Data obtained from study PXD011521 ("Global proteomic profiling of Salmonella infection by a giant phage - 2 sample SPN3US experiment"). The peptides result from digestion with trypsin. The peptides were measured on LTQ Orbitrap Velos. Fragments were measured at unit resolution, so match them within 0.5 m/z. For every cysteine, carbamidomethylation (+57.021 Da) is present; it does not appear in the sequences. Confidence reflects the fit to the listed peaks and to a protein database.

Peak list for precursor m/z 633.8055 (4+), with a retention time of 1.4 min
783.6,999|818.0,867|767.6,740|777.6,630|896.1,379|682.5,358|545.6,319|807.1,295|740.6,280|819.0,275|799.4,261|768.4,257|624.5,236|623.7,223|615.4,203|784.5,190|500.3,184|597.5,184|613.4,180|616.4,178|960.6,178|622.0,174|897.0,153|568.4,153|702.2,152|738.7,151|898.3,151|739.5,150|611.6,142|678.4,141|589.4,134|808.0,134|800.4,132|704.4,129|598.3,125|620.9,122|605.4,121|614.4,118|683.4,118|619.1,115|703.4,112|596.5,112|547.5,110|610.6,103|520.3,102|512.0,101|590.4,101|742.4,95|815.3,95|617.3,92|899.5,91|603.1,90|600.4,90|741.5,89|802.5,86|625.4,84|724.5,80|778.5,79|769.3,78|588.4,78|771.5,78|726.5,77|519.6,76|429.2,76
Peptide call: LAEDALEGVTGLVEYHDHFNRF
P(correct): 99%
Formula: C114H166N30O36 | Monoisotopic mass: 2531.2081 Da | Intensity explained: 40% | Bonds covered: 9 of 21 | Observed mass: 2531.193 Da
Annotated peaks: 429.2 = b4 | 500.3 = b5 | 545.6 = y13^3 | 613.4 = b6 | 682.5 = y10^2 | 742.4 = b7 | 767.6 = y12^2 | 771.5 = a8 | 783.6 = y20^3 | 799.4 = b8 | 800.4 = b8 iso1 | 818.0 = y13^2 | 896.1 = y15^2 | 960.6 = y16^2